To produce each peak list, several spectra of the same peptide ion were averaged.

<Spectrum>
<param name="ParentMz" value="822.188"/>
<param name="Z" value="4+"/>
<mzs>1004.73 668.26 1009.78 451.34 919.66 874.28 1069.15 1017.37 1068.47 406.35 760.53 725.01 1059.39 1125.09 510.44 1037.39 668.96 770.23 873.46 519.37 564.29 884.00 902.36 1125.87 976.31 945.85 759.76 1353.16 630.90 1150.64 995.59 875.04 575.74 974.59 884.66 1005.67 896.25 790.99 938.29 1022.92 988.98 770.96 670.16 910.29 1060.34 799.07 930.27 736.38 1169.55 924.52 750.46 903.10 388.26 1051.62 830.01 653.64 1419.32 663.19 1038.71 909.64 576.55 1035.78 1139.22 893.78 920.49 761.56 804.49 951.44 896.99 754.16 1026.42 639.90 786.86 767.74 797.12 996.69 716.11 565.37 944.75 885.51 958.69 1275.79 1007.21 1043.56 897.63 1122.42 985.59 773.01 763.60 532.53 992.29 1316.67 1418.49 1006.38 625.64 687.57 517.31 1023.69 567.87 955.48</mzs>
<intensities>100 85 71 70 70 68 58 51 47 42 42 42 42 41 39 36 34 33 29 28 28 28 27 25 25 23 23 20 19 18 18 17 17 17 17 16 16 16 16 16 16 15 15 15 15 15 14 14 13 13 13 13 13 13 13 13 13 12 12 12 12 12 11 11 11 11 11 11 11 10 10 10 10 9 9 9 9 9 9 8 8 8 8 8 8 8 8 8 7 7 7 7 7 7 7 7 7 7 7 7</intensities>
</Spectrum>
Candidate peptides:
1) (+304.21)-TPC(+57.02)C(+57.02)TLLQGLANLEAAVC(+57.02)LC(+57.02)TALK(+304.21) (99%)
Modified residues: an iTRAQ 8-plex tag on the N-terminus, carbamidomethylation on C3, carbamidomethylation on C4, carbamidomethylation on C18, carbamidomethylation on C20 and an iTRAQ 8-plex tag on K24; Calculated mass: 3284.7215 Da; Residues the ladder does not order: P2-C3, C4-T5, N12-L13, E14-V17, L19-C20, T21-A22
Ions assigned:
  451.34 y1
  564.29 y2
  736.38 y4
  1169.55 y7
  884.00 y13²⁺
  919.66 y14²⁺
  976.31 y15²⁺
  1004.73 y16²⁺
  1068.47 y17²⁺
  1125.09 y18²⁺
  406.35 b1
  663.19 b3
  924.52 b5
  1037.39 b6
  1150.64 b7
  874.28 b13²⁺
  1059.39 b17²⁺
  1139.22 b18²⁺
  1275.79 b20²⁺
  1418.49 b23²⁺
  1009.78 b16²⁺ or y6
  565.37 y2 isotope

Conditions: The biological source of the sample is Arabidopsis thaliana. Fragmentation type: CID. Low-resolution MS/MS; allow 0.5 m/z on fragment masses.